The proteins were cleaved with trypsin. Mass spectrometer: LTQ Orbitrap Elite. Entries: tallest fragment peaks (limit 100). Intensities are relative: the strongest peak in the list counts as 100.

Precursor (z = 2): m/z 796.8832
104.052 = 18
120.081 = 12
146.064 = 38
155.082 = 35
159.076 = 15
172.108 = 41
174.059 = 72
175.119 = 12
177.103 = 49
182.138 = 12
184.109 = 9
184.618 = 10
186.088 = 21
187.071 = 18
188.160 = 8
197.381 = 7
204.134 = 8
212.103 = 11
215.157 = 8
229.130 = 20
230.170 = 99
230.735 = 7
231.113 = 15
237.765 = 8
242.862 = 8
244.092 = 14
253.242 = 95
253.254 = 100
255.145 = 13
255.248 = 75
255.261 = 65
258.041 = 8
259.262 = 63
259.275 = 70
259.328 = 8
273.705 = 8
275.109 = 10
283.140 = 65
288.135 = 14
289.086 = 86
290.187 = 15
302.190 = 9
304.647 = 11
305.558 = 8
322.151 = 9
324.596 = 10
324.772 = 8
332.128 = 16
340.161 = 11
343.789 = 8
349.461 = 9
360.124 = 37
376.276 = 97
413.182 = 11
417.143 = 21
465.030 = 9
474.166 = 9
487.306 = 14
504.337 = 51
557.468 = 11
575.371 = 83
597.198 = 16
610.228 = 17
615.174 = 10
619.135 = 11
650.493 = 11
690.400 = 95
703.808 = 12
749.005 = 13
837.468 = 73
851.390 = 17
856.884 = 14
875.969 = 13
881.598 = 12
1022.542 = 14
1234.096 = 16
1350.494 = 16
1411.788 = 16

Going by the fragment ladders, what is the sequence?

The neutral mass of the precursor (m/z 796.8832, 2+) is 1591.752 Da.

y ions read from the C-terminal end; the starting point is water plus a proton (19.018):
y1 376.276: +357.258 = K(+229.16)
y2 504.337: +128.061 = Q
y3 575.371: +71.034 = A
y4 690.400: +115.029 = D
y5 837.468: +147.068 = F
y7 1022.542: +185.074 = a gap that may be A + N, or G + Q (this step gives no order)
Interval from the last y ion to the full peptide (MH+): 570.22 = an unassigned stretch

We read the b series from the N-terminus, starting from a proton (1.007):
b1 174.059: +173.052 = M with the terminal +42.01
b2 289.086: +115.027 = D
b3 360.124: +71.038 = A
b4 417.143: +57.019 = G
b5 474.166: +57.023 = G

The complement of y 1022.542 lies 97.06 from b 474.166: P

Partial sequence: [Acetyl]-MDAGGP<185.074>FDAQK[TMT6plex].

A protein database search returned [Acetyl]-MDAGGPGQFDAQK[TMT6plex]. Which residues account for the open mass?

185.074: GQ, 185.080 by calculation
Whole peptide: calculated 1591.750 Da, measured 1591.752.

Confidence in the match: secure
Matched peaks: 104.052 [Imm-M], 120.081 [Imm-F], 146.064 [a_1], 174.059 [b_1], 186.088 [int AGG], 212.103 [int GGP], 230.170 [intact tag], 244.092 [int DAG], 283.140 [int PGQ], 289.086 [b_2], 332.128 [a_3], 340.161 [int GPGQ], 360.124 [b_3], 376.276 [y_1], 417.143 [b_4], 474.166 [b_5], 487.306 [y_2-NH3], 504.337 [y_2], 575.371 [y_3], 610.228 [b_7-H2O], 690.400 [y_4], 837.468 [y_5], 1022.542 [y_7]